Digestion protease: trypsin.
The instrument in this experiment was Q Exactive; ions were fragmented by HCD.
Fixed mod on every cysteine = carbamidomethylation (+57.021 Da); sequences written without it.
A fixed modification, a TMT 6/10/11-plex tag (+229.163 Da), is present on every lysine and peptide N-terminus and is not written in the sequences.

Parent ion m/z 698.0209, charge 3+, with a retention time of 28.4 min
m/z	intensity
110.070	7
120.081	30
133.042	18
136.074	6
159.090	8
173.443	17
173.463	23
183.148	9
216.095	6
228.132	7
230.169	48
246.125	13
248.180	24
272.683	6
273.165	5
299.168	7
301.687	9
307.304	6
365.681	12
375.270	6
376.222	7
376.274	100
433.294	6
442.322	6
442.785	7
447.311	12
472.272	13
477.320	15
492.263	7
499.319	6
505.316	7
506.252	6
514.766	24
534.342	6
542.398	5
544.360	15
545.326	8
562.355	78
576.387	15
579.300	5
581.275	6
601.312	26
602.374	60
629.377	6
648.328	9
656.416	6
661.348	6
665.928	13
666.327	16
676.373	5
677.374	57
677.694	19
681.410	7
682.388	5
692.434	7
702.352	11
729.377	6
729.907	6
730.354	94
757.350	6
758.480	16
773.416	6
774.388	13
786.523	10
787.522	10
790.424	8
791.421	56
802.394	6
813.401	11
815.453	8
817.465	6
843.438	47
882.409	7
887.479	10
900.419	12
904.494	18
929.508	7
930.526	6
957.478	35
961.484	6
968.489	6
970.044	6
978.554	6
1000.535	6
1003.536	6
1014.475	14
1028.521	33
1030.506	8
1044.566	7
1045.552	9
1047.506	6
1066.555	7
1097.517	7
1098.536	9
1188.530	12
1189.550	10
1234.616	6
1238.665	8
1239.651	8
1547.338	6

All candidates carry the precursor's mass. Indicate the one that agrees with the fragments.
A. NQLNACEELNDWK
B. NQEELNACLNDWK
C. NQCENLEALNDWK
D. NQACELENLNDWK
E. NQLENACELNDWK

Chosen: B (NQEELNACLNDWK). Totals of matched b and y ions: 7 for A, 12 for B, 7 for C, 7 for D and 7 for E.

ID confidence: near certain
Peak labels: 376.274 y1; 730.354 b4; 562.355 y2; 677.374 y3; 791.421 y4; 230.169 cleaved tag; 843.438 b5; 957.478 b6; 1028.521 b7; 601.312 b3; 904.494 y5; 133.042 imm(C(cam)); 774.388 y4-NH3; 472.272 b2; 1188.530 b8; 887.479 y5-NH3; 545.326 y2-NH3; 159.090 imm(W); 228.132 LN internal; 299.168 LNA internal; 802.394 y11-NH3++; 1047.506 y6-NH3; 773.416 y4-H2O; 273.165 y2-NH3++